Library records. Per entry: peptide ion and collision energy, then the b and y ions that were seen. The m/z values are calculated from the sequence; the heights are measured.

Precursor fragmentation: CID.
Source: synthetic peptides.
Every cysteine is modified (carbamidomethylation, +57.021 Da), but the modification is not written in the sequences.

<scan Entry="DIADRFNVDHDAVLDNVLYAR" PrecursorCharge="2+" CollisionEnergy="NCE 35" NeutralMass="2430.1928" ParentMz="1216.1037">
<mz>522.303 571.283 621.372 649.792 685.310 693.362 718.352 735.415 832.395 848.900 850.442 857.431 905.921 930.966 931.463 955.456 963.526 1009.016 1011.998 1046.490 1062.594 1066.530 1093.529 1102.048 1129.048 1133.631 1158.590 1183.549 1248.658 1298.576 1369.613 1385.717 1468.682 1500.744 1581.766 1599.812 1696.792 1713.855 1860.924</mz>
<intensity>1 2 2 2 2 1 5 48 3 1 6 1 2 2 14 5 3 45 4 100 4 5 2 3 3 64 53 9 4 36 2 94 3 3 4 2 26 2 2</intensity>
<label>"y4+" "b5+" "y5+" "b11++" "b12++" "y12++" "b6+" "y6+" "b7+" "b15++" "y7+" "y15++" "b16++" "y16++" "b8+" "b17++" "y8+" "y17++" "b18++" "b9+" "y9+" "y18++" "b19++" "y19++" "b20++" "y10+" "y20++" "b10+" "y11+" "b11+" "b12+" "y12+" "b13+" "y13+" "b14+" "y14+" "b15+" "y15+" "y16+"</label>
</scan>

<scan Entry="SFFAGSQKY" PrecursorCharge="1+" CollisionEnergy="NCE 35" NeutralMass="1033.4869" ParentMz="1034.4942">
<mz>310.176 382.176 438.235 453.213 510.235 525.267 582.288 597.267 653.325 725.325 800.394 853.420 947.462</mz>
<intensity>8 23 13 16 20 21 55 21 71 40 100 30 5</intensity>
<label>"y2+" "b3+" "y3+" "b4+" "b5+" "y4+" "y5+" "b6+" "y6+" "b7+" "y7+" "b8+" "y8+"</label>
</scan>

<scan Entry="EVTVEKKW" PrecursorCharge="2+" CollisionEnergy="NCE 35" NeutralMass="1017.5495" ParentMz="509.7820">
<mz>205.097 229.118 330.166 333.192 395.727 445.261 461.287 558.277 590.330 689.398 790.446 814.467</mz>
<intensity>44 22 11 33 100 44 56 11 56 33 89 67</intensity>
<label>"y1+" "b2+" "b3+" "y2+" "y6++" "y7++" "y3+" "b5+" "y4+" "y5+" "y6+" "b7+"</label>
</scan>

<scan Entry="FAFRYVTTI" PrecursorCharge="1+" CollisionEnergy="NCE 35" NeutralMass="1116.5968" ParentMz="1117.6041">
<mz>366.181 433.266 522.282 596.329 685.346 752.430 784.414 885.462 899.499 970.536 986.509</mz>
<intensity>5 2 100 4 37 22 14 28 23 7 79</intensity>
<label>"b3+" "y4+" "b4+" "y5+" "b5+" "y6+" "b6+" "b7+" "y7+" "y8+" "b8+"</label>
</scan>